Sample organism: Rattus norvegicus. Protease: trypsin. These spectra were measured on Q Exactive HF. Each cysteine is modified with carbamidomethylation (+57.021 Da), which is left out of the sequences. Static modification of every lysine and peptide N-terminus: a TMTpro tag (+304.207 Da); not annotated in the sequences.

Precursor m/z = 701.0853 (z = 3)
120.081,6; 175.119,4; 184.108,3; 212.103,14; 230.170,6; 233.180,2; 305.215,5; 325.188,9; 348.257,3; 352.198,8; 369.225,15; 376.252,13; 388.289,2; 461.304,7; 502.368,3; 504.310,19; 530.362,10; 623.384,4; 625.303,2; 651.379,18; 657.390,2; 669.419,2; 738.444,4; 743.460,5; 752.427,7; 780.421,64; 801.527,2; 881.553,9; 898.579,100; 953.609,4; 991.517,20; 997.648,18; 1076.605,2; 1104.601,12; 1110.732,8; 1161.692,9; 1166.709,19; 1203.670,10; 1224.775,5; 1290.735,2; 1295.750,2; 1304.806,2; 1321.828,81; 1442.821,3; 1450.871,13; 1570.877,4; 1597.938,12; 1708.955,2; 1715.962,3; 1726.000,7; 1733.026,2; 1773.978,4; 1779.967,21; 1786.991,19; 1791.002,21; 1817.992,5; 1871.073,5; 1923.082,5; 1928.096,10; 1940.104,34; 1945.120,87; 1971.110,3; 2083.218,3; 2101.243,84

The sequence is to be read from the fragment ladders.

For precursor m/z 701.0853 and charge 3+: neutral mass 2100.234 Da.

y ladder, starting at 19.018 for water plus a proton, read from the C-terminus:
y1 175.119: +156.101 = R
y3 369.225: +194.106 = perhaps P + P
y4 801.527: +432.302 = K(+304.21)
y5 898.579: +97.052 = P
y6 997.648: +99.069 = V
y7 1110.732: +113.084 = L/I
y8 1224.775: +114.043 = N
y9 1321.828: +97.053 = P
y10 1450.871: +129.043 = E
y11 1597.938: +147.067 = F
y12 1726.000: +128.062 = Q
Taking the last y ion from MH+ leaves 375.24 = A with the terminal +304.21

Here is the b series, read from the N-terminus and starting from a proton (1.007):
b1 376.252: +375.245 = A with the terminal +304.21
b2 504.310: +128.058 = Q
b3 651.379: +147.069 = F
b4 780.421: +129.042 = E
b6 991.517: +211.096 = possibly N + P (order not shown)
b7 1104.601: +113.084 = L/I
b8 1203.670: +99.069 = V
b10 1733.026: +529.356 = possibly K(+304.21) + P (order not shown)
Delta mass, final b ion to full peptide (MH+ minus water): 350.20 = a gap that this step does not resolve

The steps fix AQFEPNLVPK<194.106>R, where a mass stands for residues that they leave open. Mass does not tell L from I, so L stands for either.

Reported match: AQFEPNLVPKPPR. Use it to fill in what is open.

- PP: calculated 194.106, observed 194.106
Its calculated mass is 2100.234 Da, and the precursor gives 2100.234.

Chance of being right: 0.99
Annotated peaks: y1 (175.119), y3 (369.225), y4 (801.527), y5 (898.579), y6 (997.648), y7 (1110.732), y8 (1224.775), y9 (1321.828), y10 (1450.871), y11 (1597.938), y12 (1726.000), b1 (376.252), b2 (504.310), b3 (651.379), b4 (780.421), b6 (991.517), b7 (1104.601), b8 (1203.670), b10 (1733.026), y3-17 (352.198), y5-17 (881.553), y9-17 (1304.806), a1 (348.257), a3 (623.384), a4 (752.427), a7 (1076.605), parent (2101.243), int PN-28 (184.108), int PN (212.103), int PNL (325.188), int PK-28 (502.368), int PK (530.362), int PNLVPK (953.609), imm. F (120.081), whole tag (305.215)